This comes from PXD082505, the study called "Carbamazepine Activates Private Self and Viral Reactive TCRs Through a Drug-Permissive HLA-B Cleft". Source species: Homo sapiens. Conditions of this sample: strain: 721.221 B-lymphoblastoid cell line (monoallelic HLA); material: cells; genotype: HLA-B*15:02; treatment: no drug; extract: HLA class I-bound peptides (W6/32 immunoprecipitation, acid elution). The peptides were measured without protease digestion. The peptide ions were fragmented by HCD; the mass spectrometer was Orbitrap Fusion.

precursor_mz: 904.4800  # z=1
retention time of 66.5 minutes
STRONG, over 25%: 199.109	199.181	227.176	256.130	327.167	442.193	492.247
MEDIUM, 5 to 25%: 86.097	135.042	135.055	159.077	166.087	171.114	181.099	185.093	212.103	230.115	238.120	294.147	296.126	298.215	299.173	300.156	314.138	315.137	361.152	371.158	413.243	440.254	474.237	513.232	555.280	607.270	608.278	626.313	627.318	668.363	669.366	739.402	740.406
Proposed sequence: LLADPTGAF
Match confidence: 99%
Elemental formula: C42H65N9O13 | Matched intensity: 61% | Cleavages seen: 6 of 8 | Species: Homo sapiens
Fragment annotation:
m/z 166.087: y1
m/z 294.147: y3
m/z 492.247: y5
m/z 607.270: y6
m/z 227.176: b2
m/z 298.215: b3
m/z 413.243: b4
m/z 668.363: b7
m/z 739.402: b8
m/z 474.237: y5-H2O
m/z 199.181: a2
m/z 212.103: internal TGA-H2O
m/z 230.115: internal TGA
m/z 238.120: internal PTG-H2O
m/z 256.130: internal PTG
m/z 296.126: internal DPT-H2O
m/z 300.156: internal LAD
m/z 314.138: internal DPT
m/z 327.167: internal PTGA
m/z 371.158: internal DPTG
m/z 86.097: L/I immonium